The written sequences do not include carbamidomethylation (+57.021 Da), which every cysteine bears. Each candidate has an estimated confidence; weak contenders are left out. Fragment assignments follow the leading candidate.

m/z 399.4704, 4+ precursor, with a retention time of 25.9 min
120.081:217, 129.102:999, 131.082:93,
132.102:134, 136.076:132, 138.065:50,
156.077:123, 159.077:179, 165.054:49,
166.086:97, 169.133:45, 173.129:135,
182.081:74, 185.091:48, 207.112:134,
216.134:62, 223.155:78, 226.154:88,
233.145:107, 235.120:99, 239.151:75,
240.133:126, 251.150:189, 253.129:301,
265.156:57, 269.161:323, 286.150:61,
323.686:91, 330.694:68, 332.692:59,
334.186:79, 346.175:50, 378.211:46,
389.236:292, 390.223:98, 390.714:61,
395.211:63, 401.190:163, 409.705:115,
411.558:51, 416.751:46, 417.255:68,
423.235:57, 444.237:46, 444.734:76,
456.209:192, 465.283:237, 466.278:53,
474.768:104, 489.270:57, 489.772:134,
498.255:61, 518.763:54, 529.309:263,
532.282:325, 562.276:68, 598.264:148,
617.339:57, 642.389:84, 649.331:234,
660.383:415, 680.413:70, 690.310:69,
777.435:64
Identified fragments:
- y1, 132.102
- y2, 269.161
- y4, 465.283
- y4²⁺, 233.145
- y6, 680.413
- y7²⁺, 389.236
- y11³⁺, 411.558
- b2, 216.134
- b7²⁺, 409.705
- y2-H2O, 251.150
- b3-NH3, 346.175
- b7-NH3²⁺, 401.190
- prec-NH3⁴⁺, 395.211
- int PVH, 334.186
- int PKDD, 456.209
- immonium F, 120.081
Best candidate: KSFPKDDPSKPVHL (prob. 99%)
Modified residues: none | Calculated mass: 1593.8515 Da | Protein match: Large ribosomal subunit protein uL3 (RPL3, P39023) | Protein's organism: Homo sapiens | Precursor neutral mass: 1593.852 Da | Specificity: one end was not made by the enzyme | Order taken from the database: K1-S2, P4-D7, S9-K10, P11-V12

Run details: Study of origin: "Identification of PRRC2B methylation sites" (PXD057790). The biological source of the sample is Homo sapiens. Conditions of this sample: strain: HEK 293T; extract: chymotrypsin digest. The proteins underwent chymotrypsin digestion. The instrument was Q Exactive, and the fragmentation method was HCD.